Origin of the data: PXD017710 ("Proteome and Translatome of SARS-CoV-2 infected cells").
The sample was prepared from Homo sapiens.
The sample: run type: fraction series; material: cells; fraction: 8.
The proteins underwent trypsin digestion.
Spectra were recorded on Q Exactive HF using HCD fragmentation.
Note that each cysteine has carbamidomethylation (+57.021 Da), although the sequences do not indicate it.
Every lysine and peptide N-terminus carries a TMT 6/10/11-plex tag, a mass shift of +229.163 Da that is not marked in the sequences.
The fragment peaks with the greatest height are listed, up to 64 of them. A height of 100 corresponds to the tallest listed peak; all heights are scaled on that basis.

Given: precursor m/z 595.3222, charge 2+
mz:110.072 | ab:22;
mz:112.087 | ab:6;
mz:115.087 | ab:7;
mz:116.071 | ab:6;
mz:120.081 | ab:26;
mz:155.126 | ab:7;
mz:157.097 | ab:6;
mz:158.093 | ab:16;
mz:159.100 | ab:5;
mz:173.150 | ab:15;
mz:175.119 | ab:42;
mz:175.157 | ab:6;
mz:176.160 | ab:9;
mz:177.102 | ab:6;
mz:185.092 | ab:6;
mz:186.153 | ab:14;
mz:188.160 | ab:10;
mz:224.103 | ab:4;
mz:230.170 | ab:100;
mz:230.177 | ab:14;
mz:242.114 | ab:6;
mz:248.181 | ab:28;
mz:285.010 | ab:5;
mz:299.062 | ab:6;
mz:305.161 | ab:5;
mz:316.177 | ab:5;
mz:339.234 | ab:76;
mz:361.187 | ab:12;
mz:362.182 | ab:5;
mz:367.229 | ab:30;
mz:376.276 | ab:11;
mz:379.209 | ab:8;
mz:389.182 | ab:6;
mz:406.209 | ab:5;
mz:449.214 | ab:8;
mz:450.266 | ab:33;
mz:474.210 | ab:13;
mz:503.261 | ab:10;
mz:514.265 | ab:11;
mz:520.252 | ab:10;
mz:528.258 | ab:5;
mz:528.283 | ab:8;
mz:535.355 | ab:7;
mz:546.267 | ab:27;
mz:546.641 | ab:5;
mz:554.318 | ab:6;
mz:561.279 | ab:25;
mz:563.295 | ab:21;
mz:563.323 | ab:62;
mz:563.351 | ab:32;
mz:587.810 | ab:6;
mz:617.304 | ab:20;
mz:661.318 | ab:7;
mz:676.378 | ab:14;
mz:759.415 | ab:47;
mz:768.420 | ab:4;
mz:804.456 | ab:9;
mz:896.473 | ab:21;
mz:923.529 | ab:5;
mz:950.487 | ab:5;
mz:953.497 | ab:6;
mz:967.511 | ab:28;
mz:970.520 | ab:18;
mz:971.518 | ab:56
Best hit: HM[Oxidation]LPSGFR
Reliability: almost certain, 99%
Modifications: oxidation on M2
Calculated monoisotopic mass: 1188.6277 Da
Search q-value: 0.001
Taxon: Homo sapiens
Peak annotations:
ion	m/z
tag ion	230.170
a1	339.234
precursor-CH4SO 2+	563.323
y7-CH4SO	759.415
y1	175.119
b2-CH4SO	450.266
b3-CH4SO	563.351
b1	367.229
y5-NH3	546.267
imm. F	120.081
imm. H	110.072
y5	563.295
y1-NH3	158.093
y6	676.378
b2	514.265
b6-CH4SO	804.456
y3	379.209
y4-NH3	449.214
int. PSGF	389.182
imm. R-NH3	112.087
int. PSG	242.114
y3-NH3	362.182
y2-NH3	305.161
int. PSG-H2O	224.103